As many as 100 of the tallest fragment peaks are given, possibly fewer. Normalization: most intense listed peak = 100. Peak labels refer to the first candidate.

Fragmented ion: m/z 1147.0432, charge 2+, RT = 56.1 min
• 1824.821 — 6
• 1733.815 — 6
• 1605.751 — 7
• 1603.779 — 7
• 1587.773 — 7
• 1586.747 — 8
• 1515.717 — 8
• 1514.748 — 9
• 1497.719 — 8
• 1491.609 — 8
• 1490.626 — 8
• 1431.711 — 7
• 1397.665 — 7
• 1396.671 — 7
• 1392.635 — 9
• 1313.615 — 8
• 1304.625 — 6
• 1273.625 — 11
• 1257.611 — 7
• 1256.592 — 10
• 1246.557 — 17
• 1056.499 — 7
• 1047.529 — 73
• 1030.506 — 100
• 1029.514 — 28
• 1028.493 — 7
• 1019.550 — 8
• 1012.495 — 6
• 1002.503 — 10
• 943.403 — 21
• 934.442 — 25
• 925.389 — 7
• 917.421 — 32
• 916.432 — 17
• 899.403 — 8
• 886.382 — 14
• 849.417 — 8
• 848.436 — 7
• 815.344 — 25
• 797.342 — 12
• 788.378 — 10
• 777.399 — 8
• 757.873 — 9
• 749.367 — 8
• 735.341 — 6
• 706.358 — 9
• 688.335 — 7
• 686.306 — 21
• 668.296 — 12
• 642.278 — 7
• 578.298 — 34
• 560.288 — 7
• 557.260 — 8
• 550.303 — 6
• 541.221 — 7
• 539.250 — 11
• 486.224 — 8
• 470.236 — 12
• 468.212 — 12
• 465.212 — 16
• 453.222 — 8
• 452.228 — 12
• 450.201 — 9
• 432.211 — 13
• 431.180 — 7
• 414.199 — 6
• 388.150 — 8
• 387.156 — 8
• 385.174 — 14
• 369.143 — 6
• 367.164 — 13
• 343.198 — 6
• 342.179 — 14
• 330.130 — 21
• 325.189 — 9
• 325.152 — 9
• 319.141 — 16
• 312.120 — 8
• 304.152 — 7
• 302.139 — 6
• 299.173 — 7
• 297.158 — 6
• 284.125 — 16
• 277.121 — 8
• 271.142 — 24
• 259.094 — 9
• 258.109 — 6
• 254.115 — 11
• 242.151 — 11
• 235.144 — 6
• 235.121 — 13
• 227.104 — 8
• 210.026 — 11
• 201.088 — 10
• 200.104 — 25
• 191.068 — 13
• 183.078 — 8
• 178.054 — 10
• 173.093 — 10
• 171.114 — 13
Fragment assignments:
191.068  y2
304.152  y3
432.211  y5
1246.557  y13
200.104  b2
271.142  b3
342.179  b4
470.236  b5
934.442  b9
1047.529  b10
1273.625  b12
1603.779  b16
414.199  y5-H2O
183.078  b2-NH3
254.115  b3-NH3
325.152  b4-NH3
452.228  b5-H2O
788.378  b8-NH3
916.432  b9-H2O
917.421  b9-NH3
1029.514  b10-H2O
1030.506  b10-NH3
1256.592  b12-NH3
1313.615  b13-NH3
1515.717  b15-NH3
757.873  b15-H2O++
1586.747  b16-NH3
171.114  int GI
173.093  int TA
201.088  int AE
227.104  int PE
235.121  int PH
242.151  int AGI
258.109  int EAG
259.094  int EE
284.125  int PEG
297.158  int AQP
299.173  int AGIG
302.139  int TAE
312.120  int AEE-H2O
330.130  int AEE
385.174  int PEGT
387.156  int EEAG
431.180  int TAEE
465.212  int PHTE
486.224  int PEGTT
557.260  int PEGTTA
578.298  int PHTEI
Plausible peptides:
* QAAAQPHTEIPEGTTAEEAGIGD (0.99)
PTMs: none; Molecular formula: C95H149N27O39; Theoretical neutral mass: 2292.0506 Da; Precursor mass error: +9.3 ppm; Intensity explained: 62%; Cleavages seen: 11 of 22; Protein's organism: Homo sapiens; Specificity: one end was not made by the enzyme; Residues whose order the peaks leave open: Q1-A2, P6-E9, P11-E12, G13-A16, A19-G20, G22-D23

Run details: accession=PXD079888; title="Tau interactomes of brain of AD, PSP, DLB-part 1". Source organism: Homo sapiens. Conditions of this sample: material: postmortem brain; clinical group: progressive supranuclear palsy; treatment: pull-down with T18 anti-misfolded tau antibody. Enzymatic digestion was performed using trypsin. Instrument: Q Exactive; fragmentation: HCD.